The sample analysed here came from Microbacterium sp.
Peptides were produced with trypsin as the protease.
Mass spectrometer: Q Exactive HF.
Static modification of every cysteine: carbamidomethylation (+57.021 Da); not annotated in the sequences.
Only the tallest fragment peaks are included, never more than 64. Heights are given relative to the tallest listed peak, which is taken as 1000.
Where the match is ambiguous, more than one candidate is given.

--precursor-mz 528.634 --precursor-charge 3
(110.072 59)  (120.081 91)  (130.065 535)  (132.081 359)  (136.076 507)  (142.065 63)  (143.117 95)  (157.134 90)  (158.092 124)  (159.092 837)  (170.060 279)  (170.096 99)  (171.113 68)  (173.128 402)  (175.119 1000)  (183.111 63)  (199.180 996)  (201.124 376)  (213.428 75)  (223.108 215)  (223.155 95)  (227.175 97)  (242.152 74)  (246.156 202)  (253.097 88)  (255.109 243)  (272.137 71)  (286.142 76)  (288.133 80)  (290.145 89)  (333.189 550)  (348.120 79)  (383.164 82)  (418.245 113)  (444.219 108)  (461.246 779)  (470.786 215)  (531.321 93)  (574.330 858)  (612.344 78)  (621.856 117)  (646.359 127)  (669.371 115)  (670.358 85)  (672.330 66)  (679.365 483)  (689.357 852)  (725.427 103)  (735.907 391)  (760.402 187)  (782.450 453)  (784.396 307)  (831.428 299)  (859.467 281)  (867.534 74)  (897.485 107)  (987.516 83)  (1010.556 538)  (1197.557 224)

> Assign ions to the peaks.
y1+ at 175.119; a2+ at 199.180; y5+ at 574.330; y6+ at 689.357; y4+ at 461.246; y3+ at 333.189; b9+ at 1010.556; y12++ at 679.365; b7+ at 782.450; y13++ at 735.907; y8+ at 859.467; y2+ at 246.156; y1-NH3+ at 158.092; y11++ at 621.856; y4-NH3+ at 444.219; b6+ at 725.427; b2+ at 227.175; int GL-CO at 143.117; y12-H2O++ at 670.358; y9+ at 987.516; int GLD at 286.142; int LQ at 242.152; int DR at 272.137; int GL at 171.113; y6-NH3+ at 672.330

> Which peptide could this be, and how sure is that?
LLDRVQGLDLQSAR [confident]

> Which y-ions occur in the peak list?
y1, y2, y3, y4, y5, y6, y8, y9, y11, y12 and y13.